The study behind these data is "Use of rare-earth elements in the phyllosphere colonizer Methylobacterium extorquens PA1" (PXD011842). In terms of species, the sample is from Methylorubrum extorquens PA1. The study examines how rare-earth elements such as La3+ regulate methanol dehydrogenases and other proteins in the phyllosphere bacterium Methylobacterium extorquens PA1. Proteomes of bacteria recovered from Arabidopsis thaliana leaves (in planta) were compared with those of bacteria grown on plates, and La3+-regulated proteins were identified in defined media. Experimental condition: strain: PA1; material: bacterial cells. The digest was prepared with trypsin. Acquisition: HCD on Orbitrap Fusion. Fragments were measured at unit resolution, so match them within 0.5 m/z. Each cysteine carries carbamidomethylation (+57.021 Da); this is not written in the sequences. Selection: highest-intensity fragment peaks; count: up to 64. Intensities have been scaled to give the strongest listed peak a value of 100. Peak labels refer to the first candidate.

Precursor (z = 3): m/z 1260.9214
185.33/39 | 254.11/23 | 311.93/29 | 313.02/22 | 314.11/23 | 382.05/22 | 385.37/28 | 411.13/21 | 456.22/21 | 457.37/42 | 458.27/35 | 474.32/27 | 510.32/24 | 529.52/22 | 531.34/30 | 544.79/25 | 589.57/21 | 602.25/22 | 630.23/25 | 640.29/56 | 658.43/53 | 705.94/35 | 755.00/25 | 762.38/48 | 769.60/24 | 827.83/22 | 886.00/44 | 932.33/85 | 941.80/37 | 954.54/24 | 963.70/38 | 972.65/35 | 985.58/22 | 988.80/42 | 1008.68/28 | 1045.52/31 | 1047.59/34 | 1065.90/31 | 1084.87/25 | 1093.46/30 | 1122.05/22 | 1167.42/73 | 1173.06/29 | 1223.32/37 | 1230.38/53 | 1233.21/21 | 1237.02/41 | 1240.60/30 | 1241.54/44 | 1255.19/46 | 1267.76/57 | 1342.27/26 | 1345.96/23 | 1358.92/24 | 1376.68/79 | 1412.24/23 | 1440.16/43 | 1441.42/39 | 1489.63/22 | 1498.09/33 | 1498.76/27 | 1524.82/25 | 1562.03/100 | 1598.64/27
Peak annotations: -
Best hit: unassigned
Measured neutral mass: 3779.742 Da